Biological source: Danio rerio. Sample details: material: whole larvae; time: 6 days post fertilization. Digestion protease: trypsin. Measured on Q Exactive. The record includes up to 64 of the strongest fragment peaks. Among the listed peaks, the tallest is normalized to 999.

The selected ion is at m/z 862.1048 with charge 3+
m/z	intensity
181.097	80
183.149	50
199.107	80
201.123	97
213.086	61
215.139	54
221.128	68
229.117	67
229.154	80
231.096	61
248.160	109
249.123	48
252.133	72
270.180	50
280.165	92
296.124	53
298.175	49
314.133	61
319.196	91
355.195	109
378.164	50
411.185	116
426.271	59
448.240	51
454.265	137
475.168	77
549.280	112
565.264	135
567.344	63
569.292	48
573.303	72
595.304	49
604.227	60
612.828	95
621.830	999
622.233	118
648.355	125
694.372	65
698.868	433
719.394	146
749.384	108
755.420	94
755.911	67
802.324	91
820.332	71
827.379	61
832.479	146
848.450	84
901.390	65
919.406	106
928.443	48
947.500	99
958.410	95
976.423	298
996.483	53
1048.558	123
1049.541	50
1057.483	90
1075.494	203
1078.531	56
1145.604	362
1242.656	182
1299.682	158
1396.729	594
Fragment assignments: 248.16 -> y2 +TK, 319.20 -> y3 +A, 448.24 -> y4 +E, 549.28 -> y5 +T, 648.36 -> y6 +V, 719.39 -> y7 +A, 832.48 -> y8 +L, 947.50 -> y9 +D, 1048.56 -> y10 +T, 1145.60 -> y11 +P, 573.30 -> y11^2+, 1242.66 -> y12 +P, 621.83 -> y12^2+, 1299.68 -> y13 +G, 1396.73 -> y14 +P, 698.87 -> y14^2+, 755.42 -> y15^2+ +I, 249.12 -> b2 +FT, 378.16 -> b3 +E, 622.23 -> b5 +ED, 820.33 -> b7 +PT, 919.41 -> b8 +V, 976.42 -> b9 +G, 1075.49 -> b10 +V, 612.83 -> y12-H2O^2+, 604.23 -> b5-H2O, 802.32 -> b7-H2O, 901.39 -> b8-H2O, 958.41 -> b9-H2O, 1057.48 -> b10-H2O, 221.13 -> a2, 181.10 -> int(PT-H2O), 199.11 -> int(PT), 201.12 -> int(TV), 213.09 -> int(DP), 229.12 -> int(DL), 231.10 -> int(TE), 252.13 -> int(PGP), 270.18 -> int(GVI), 280.17 -> int(PTV-H2O), 296.12 -> int(DPT-H2O), 298.18 -> int(PTV), 314.13 -> int(DPT), 355.20 -> int(PTVG), 411.19 -> int(PPTD), 454.27 -> int(PTVGV), 475.17 -> int(TEED), 565.26 -> int(PGPPTD), 595.30 -> int(PPTDLA)
What it could be:
#1 FTEEDPTVGVIPGPPTDLAVTEATK - 99%
Formula: C115H182N26O41; Calculated mass: 2583.2956 Da; Error: -1.2 ppm; Observed mass: 2583.293 Da